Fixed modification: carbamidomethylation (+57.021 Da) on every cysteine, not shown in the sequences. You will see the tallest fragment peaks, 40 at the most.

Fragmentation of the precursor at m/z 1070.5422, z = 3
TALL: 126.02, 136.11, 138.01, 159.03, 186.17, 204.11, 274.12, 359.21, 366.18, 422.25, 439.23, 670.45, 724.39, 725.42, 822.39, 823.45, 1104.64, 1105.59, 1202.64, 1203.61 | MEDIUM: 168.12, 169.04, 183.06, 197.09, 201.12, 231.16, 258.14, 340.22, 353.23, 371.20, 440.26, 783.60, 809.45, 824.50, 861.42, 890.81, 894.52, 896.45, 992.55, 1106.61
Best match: no confident match

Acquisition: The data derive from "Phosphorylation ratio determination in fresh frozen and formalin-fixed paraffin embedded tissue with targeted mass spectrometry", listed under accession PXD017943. Species sampled: Homo sapiens. Recorded for this sample: material: fresh frozen brain tissue; clinical group: normal brain. Instrument = Orbitrap Fusion Lumos. The fragment scans are low resolution (about ±0.5 m/z).